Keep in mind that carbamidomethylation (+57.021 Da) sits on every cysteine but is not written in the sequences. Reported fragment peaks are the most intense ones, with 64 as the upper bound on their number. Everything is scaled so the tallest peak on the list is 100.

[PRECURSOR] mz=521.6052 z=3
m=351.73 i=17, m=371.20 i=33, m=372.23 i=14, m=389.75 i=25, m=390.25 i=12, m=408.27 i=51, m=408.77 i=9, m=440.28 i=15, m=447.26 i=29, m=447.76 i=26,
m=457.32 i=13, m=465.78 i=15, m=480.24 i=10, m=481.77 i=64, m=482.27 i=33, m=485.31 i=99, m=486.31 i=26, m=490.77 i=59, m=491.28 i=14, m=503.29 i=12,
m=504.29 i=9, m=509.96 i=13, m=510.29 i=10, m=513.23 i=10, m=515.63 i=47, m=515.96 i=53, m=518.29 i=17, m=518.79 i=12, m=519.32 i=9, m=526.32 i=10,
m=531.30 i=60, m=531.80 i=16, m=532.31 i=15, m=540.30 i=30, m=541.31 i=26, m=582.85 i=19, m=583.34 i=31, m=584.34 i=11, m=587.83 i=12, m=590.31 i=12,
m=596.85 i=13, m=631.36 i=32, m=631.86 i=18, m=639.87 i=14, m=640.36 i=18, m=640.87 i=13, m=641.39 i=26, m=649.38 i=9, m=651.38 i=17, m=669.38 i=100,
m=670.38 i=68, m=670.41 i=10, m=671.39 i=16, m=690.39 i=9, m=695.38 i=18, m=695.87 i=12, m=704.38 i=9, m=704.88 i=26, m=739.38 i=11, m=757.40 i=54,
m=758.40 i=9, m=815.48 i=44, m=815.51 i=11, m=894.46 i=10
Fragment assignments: 371.20 is y3 +SQH; 583.34 is y5 +VI; 670.38 is y6 +S; 757.40 is y7 +S; 894.46 is y8 +H; 485.31 is b5; 669.38 is b7 +PS; 447.26 is b9(2+) +HS; 490.77 is b10(2+) +S; 640.36 is b13(2+) +VIS; 631.36 is b13-H2O(2+); 457.32 is a5; 651.38 is b7-H2O or y13-H2O(2+); 515.96 is p-H2O(3+); 486.31 is b5 iso1; 584.34 is y5 iso1; 758.40 is y7 iso1
Call: RSAGLPSHSSVISQH (prob. 0.99)
Modified residues: none; Chemical formula: C65H107N23O22; Precursor mass error: -1.5 ppm; Intensity explained: 42%; Bonds covered: 7 of 14; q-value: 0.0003; Order taken from the database: R1-L5, P6-S7, V11-I12, Q14-H15

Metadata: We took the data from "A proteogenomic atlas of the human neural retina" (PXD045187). Sample: Homo sapiens. Experimental condition: material: neural retina; clinical group: healthy (no visual impairment). Protease for the digest: chymotrypsin. These spectra were measured on timsTOF Pro 2. The fragment scans are low resolution (about ±0.5 m/z).